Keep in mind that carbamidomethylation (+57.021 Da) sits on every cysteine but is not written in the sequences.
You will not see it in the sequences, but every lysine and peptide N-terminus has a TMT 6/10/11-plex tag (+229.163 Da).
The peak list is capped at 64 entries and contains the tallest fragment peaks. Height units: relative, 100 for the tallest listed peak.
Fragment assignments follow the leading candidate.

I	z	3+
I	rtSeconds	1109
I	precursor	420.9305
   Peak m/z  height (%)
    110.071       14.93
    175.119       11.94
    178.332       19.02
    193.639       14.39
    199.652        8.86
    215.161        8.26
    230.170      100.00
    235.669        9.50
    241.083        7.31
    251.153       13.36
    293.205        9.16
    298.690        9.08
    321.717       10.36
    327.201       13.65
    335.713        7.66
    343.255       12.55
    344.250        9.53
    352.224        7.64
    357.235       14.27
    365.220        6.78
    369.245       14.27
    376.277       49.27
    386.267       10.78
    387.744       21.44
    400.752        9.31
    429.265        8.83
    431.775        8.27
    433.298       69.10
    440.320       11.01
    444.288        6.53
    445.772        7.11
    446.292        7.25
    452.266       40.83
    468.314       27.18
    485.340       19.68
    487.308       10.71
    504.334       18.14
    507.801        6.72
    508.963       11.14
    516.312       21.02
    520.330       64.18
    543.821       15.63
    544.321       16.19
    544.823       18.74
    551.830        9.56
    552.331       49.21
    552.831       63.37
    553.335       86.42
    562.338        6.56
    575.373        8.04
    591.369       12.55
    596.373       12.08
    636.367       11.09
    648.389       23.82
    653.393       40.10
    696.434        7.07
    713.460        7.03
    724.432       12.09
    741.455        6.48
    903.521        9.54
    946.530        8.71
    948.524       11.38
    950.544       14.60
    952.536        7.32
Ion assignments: y1 376.277, y2 433.298, y3 520.330, y4 591.369, y5 648.389, b1 386.267, b1^2 193.639, b2 485.340, b4^2 335.713, b5 741.455, b2-NH3 468.314, b3-NH3 596.373, b3-NH3^2 298.690, b4-NH3 653.393, b4-NH3^2 327.201, b5-NH3 724.432, a5 713.460, tag ion 230.170
Potential peptides:
#1 RVQGASGK (confidence 99%)
Mods: only the fixed ones
Calculated mass: 1259.7716 Da
Precursor error: -1.5 ppm
Backbone bonds with an ion: 7 of 7
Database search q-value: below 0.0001
Species: Homo sapiens
Measured neutral mass: 1259.770 Da

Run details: The origin of the sample is Homo sapiens. Recorded for this sample: material: cultured cells. Protein cleavage by trypsin. Spectra were recorded on Orbitrap Fusion Lumos using HCD fragmentation.